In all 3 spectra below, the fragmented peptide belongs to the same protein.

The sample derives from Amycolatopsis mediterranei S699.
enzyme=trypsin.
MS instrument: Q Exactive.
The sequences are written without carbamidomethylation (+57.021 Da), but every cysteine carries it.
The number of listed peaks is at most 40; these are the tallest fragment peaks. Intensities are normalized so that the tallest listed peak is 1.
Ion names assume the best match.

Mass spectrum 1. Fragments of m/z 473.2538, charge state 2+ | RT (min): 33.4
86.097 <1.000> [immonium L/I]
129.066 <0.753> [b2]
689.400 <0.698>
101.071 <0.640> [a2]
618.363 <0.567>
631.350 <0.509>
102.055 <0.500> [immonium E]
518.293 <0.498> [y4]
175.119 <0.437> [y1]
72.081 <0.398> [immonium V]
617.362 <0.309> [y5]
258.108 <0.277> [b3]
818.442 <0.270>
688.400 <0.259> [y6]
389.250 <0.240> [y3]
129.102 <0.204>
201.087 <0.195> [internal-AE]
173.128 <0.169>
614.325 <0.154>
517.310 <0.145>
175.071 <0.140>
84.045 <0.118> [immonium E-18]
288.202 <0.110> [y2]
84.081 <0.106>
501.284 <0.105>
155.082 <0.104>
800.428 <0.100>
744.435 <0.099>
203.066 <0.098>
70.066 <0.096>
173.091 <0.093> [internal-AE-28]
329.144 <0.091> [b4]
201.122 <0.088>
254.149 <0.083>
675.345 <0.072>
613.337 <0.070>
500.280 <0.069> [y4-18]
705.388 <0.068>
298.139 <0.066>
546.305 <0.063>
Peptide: GAEAVETIR (prob. 99%)

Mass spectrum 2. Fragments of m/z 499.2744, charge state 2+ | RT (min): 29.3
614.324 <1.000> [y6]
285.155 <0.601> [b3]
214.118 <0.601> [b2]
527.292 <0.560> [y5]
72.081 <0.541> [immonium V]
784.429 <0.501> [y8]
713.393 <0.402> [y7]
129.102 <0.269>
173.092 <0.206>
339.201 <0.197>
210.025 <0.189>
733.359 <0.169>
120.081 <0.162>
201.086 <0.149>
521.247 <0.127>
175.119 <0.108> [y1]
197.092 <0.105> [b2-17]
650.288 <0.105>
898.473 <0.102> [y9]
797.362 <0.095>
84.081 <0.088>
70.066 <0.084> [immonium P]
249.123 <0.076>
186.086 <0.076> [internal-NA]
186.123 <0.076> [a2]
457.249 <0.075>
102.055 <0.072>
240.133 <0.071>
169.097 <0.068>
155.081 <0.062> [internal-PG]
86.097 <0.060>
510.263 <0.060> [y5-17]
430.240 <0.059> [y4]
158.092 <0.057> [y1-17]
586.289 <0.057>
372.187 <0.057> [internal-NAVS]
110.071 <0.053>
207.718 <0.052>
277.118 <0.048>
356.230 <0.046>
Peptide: VNAVSPGPTR (prob. 99%)

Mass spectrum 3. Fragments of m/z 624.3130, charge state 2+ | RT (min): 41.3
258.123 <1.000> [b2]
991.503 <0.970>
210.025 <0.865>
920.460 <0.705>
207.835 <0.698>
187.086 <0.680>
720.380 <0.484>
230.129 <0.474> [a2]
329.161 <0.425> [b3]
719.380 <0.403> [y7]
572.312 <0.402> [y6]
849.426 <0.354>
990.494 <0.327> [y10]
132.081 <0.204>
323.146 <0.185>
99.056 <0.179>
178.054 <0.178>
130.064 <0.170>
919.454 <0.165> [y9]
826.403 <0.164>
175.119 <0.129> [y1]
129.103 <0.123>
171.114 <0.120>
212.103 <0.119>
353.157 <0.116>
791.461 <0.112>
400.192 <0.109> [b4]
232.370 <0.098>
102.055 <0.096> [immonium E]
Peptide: AWAAEFGPSGVR (prob. 99%)

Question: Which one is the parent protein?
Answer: Short-chain dehydrogenase/reductase SDR (RAM_10280, A0A9R0NTZ2).

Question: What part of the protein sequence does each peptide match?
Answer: GAEAVETIR (33-41), AWAAEFGPSGVR (158-169), VNAVSPGPTR (170-179).

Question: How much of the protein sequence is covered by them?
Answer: 31 of 237 residues (13%).